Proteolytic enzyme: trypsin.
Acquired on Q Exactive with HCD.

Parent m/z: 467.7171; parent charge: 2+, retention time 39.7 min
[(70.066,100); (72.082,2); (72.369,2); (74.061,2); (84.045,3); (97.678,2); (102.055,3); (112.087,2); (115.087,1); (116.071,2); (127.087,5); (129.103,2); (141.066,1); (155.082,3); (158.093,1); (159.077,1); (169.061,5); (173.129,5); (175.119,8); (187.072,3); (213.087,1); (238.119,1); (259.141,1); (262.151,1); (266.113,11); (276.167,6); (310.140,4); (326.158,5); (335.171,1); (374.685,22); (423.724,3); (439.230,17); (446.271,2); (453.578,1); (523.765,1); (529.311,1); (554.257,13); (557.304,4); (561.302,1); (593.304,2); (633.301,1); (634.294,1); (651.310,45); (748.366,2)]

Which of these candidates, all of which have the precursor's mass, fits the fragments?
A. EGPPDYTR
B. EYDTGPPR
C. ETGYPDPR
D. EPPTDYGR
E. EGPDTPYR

Candidate A, EGPPDYTR.

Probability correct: 0.99
Fragment matches:
| m/z | ion |
|---|---|
| 70.066 | imm(P) |
| 74.061 | imm(T) |
| 84.045 | imm(E-H2O) |
| 102.055 | a1 |
| 112.087 | imm(R-NH3) |
| 127.087 | int. GP-CO |
| 155.082 | int. GP |
| 158.093 | y1-NH3 |
| 159.077 | a2 |
| 169.061 | b2-H2O |
| 175.119 | y1 |
| 187.072 | b2 |
| 213.087 | int. PD |
| 259.141 | y2-NH3 |
| 266.113 | b3-H2O |
| 276.167 | y2 |
| 310.140 | int. PPD |
| 326.158 | y5++ |
| 374.685 | y6++ |
| 439.230 | y3 |
| 554.257 | y4 |
| 633.301 | y5-H2O |
| 651.310 | y5 |
| 748.366 | y6 |